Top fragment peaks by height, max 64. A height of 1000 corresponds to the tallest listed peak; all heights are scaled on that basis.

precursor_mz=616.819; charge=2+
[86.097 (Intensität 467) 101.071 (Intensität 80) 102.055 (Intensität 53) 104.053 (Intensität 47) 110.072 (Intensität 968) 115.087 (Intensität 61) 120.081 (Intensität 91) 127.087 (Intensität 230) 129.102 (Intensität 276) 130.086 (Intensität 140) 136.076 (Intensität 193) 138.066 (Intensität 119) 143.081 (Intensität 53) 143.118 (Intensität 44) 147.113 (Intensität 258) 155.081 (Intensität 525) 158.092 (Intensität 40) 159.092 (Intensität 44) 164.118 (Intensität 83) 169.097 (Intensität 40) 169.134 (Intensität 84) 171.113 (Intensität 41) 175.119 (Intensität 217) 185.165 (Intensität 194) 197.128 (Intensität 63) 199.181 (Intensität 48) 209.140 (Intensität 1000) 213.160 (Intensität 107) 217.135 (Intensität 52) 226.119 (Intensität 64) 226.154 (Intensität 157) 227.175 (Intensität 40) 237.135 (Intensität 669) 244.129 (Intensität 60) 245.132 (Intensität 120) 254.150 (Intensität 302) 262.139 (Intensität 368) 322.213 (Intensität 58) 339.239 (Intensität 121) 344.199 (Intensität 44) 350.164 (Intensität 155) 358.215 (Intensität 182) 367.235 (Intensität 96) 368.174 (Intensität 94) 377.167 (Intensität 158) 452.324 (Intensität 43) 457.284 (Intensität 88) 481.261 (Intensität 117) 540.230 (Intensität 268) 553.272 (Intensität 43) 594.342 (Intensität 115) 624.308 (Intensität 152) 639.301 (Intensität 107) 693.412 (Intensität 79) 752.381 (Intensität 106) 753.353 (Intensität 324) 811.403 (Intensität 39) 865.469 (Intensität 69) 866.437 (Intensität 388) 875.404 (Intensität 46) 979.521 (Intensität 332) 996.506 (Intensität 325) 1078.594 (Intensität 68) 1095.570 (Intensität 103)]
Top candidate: HVMILVYDDK
Probability: 0.99
Mods: none | Monoisotopic mass: 1231.6271 Da | Explained intensity: 63% | Protein match: Antibiotic biosynthesis protein (MXAN_3488, Q1D6P0) | Species: Myxococcus xanthus | Precursor neutral mass: 1231.623 Da
Fragment matches:
a2	209.14
H immonium	110.07
b2	237.14
L/I immonium	86.10
y2	262.14
y8	996.51
y1-H2O	129.10
y4	540.23
y1	147.11
internal LV-CO	185.17
Y immonium	136.08
internal MIL	358.22
y3	377.17
b3-H2O	350.16
y1-NH3	130.09
internal MI	245.13
b4	481.26
b5	594.34
internal LV	213.16
y5	639.30
y6	752.38
y9	1095.57
b3	368.17
internal VMIL	457.28
b6	693.41
y7	865.47
y2-H2O	244.13
internal MI-CO	217.14
internal IL-CO	199.18
M immonium	104.05
internal VMI	344.20
internal IL	227.18

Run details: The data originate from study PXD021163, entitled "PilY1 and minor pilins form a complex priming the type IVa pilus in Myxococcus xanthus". The sample is from Myxococcus xanthus DK 1622. The sample: strain: DK1622 derivative. Peptides were produced with trypsin as the protease. Instrument for these spectra: Q Exactive.